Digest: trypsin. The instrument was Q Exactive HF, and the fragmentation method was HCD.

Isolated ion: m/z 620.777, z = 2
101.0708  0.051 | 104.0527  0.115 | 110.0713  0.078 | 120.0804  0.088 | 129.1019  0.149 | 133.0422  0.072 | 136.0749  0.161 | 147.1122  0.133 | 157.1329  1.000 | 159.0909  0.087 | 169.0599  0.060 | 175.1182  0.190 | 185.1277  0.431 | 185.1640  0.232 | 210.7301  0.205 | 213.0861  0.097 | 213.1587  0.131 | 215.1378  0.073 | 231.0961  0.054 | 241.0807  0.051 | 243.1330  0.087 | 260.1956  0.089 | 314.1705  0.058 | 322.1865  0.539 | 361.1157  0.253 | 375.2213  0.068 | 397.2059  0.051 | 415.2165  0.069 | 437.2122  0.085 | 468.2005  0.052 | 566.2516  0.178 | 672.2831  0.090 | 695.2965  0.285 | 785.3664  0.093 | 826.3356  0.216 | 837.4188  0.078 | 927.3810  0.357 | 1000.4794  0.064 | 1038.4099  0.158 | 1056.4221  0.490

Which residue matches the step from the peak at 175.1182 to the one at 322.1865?
Difference 147.0683, in line with phenylalanine (F) (residue mass 147.0684).

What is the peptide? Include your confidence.
AIETMEEDFR 0.99

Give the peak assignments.
- 104.0527: immonium M
- 120.0804: immonium F
- 157.1329: a2
- 175.1182: y1
- 185.1277: b2
- 213.0861: internal ET-18
- 215.1378: internal IE-28
- 231.0961: internal ET
- 243.1330: internal IE
- 314.1705: b3
- 322.1865: y2
- 397.2059: b4-18
- 415.2165: b4
- 437.2122: y3
- 566.2516: y4
- 695.2965: y5
- 826.3356: y6
- 927.3810: y7
- 1038.4099: y8-18
- 1056.4221: y8

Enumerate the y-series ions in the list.
y1, y2, y3, y4, y5, y6, y7 and y8.

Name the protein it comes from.
Alpha-actinin-1-like (LOC116297027, A0A6P8HXB0, Actinia tenebrosa), residues 47 to 56.